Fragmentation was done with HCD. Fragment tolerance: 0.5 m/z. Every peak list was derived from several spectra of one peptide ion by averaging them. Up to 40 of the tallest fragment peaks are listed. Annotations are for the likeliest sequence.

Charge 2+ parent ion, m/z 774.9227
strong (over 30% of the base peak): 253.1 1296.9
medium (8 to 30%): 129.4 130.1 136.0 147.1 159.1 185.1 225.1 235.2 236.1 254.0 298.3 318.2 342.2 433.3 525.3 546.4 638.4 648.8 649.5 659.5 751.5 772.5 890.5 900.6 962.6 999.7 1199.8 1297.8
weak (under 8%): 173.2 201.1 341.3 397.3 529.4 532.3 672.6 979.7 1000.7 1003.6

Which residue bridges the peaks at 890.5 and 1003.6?
It works out to 113.1, which fits leucine or isoleucine (L/I) (residue mass 113.1).

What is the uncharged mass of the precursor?
The expression (m/z − 1.00728) × 2 evaluates to 1547.831 Da.

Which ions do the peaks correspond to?
147.1: y1 +K, 318.2: y3 +GN, 433.3: y4 +D, 546.4: y5 +I, 659.5: y6 +L, 772.5: y7 +I, 900.6: y8 +Q, 999.7: y9 +V, 1199.8: y11 +SI, 1296.9: y12 +P, 253.1: b2 +DH, 649.5: b6, 890.5: b8 +QI, 1003.6: b9 +L, 130.1: y1-17, 529.4: y5-17, 235.2: b2-18, 236.1: b2-17, 532.3: b5-18, 225.1: a2, 1000.7: y9 13C, 1297.8: y12 13C

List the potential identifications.
DHPSIVQILIDGNK, 99%

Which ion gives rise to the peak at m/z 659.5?
The ion y6 gives the peak at m/z 659.5; it corresponds to the last 6 residues (LIDGNK), charge 1+.

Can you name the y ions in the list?
y1, y3, y4, y5, y6, y7, y8, y9, y11 and y12.